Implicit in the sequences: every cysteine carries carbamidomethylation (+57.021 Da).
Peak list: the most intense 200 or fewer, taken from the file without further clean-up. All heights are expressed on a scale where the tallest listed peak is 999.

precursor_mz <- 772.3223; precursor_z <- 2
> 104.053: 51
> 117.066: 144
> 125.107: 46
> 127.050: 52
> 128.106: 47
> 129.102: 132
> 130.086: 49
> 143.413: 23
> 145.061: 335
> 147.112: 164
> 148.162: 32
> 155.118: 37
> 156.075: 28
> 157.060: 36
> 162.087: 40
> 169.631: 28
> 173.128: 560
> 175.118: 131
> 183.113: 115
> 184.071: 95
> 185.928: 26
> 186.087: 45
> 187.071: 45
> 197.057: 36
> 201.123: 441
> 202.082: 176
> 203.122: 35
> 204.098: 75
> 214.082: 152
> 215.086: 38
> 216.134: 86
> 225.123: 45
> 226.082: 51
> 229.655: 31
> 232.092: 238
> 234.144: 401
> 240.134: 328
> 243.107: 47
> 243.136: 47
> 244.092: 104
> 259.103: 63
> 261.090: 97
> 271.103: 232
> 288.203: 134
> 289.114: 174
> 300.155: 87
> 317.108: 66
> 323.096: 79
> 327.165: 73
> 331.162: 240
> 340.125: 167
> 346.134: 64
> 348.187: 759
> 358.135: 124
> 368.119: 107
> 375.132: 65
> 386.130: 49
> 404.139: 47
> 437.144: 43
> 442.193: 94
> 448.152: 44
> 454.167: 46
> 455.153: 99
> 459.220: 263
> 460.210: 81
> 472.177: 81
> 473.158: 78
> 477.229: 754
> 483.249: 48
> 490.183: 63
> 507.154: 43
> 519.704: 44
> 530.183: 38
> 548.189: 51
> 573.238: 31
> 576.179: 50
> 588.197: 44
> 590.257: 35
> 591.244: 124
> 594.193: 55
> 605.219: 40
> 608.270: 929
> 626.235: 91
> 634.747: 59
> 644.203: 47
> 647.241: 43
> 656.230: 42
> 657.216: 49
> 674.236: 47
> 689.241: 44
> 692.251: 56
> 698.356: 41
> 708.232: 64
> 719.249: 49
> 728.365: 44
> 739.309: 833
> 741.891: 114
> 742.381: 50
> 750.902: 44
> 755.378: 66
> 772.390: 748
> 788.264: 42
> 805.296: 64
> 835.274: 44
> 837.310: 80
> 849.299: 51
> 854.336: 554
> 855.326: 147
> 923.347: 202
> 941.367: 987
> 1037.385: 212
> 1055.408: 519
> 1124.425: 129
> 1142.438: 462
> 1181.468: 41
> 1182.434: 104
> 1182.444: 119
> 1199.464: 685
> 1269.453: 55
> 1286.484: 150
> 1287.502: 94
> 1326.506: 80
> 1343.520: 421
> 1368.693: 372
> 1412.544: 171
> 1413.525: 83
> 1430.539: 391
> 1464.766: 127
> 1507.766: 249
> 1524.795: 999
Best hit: ISGSGSNSDMMENSK [near certain]
Molecular formula: C58H98N18O27S2 | Theoretical neutral mass: 1542.6290 Da | Share of listed intensity explained: 65% | Residues the ladder does not order: none
Matched peaks: y8+ 941.37; y5+ 608.27; y6+ 739.31; y3+ 348.19; y4+ 477.23; y11+ 1199.46; a2+ 173.13; y7+ 854.34; y9+ 1055.41; y10+ 1142.44; b2+ 201.12; y13+ 1343.52; y2+ 234.14; y14+ 1430.54; int(SG) 145.06; b3-H2O+ 240.13; y4-H2O+ 459.22; y3-NH3+ 331.16; int(SGS) 232.09; int(SNS-H2O) 271.10; int(SN) 202.08; int(SNS) 289.11; y14-H2O+ 1412.54; y1+ 147.11; int(SGS-H2O) 214.08; y12+ 1286.48; int(SG-CO) 117.07; y1-H2O+ 129.10; y10-H2O+ 1124.43; y5-NH3+ 591.24; y11-NH3+ 1182.44; b2-H2O+ 183.11; int(EN) 244.09; int(ME) 261.09; int(SN-H2O) 184.07; y2-H2O+ 216.13; y14-NH3+ 1413.53; y7-NH3+ 837.31; b4-H2O+ 327.17; int(NSD) 317.11; int(MEN) 375.13; int(SGSN) 346.13; int(GSN) 259.10; y12-H2O++ 634.75; int(SG-H2O) 127.05; int(EN-H2O) 226.08; imm. M 104.05; y1-NH3+ 130.09; int(SNSD) 404.14; int(NSDM) 448.15; int(DMME) 507.15; int(SGS-H2O) isotope 215.09; y5-H2O+ 590.26

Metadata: Digested with trypsin. MS/MS acquired on Orbitrap Fusion Lumos.